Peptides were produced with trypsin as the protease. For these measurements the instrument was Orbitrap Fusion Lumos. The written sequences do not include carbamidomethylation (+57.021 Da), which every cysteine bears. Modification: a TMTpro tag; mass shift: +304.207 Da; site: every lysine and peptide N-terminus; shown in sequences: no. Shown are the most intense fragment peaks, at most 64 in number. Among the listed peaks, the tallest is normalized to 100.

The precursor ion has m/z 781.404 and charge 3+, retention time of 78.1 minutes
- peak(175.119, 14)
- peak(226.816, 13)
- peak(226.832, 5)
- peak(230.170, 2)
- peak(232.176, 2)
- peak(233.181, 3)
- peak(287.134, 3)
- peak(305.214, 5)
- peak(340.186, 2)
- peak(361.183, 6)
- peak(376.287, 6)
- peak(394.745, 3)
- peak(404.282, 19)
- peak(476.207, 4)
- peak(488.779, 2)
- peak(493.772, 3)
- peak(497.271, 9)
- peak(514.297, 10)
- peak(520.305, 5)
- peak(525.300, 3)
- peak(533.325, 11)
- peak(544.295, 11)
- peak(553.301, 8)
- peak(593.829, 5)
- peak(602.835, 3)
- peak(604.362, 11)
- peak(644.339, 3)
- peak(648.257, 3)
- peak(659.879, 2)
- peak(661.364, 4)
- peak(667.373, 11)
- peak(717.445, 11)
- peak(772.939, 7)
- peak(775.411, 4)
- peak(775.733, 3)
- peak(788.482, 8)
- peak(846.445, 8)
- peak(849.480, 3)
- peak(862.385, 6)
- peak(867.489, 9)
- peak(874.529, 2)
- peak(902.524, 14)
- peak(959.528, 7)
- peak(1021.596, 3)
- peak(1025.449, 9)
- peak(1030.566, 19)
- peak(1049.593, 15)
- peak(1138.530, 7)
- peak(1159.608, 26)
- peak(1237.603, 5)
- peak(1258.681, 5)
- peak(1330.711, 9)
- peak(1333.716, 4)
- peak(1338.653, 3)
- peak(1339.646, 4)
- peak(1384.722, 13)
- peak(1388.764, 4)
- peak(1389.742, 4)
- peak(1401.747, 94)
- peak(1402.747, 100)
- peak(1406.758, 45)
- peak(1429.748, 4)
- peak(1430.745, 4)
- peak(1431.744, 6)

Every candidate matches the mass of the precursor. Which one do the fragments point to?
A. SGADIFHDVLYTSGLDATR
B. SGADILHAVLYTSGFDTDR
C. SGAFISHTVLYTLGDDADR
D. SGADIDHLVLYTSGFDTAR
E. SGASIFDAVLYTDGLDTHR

It is C, SGAFISHTVLYTLGDDADR. Ion types: b and y; matched: 2 for A, 2 for B, 14 for C, 2 for D and 3 for E.

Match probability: 0.99
Peak identities: y1 175.119 | whole tag 305.214 | y3 361.183 | y4 476.207 | b7-18^2+ 493.772 | b3 520.305 | b8-18^2+ 544.295 | b8^2+ 553.301 | b9-18^2+ 593.829 | b9^2+ 602.835 | y6 648.257 | b4 667.373 | prec-17^3+ 775.733 | b6-18 849.480 | y8 862.385 | b6 867.489 | y9 1025.449 | y10 1138.530 | y11 1237.603 | y12 1338.653 | y12 iso1 1339.646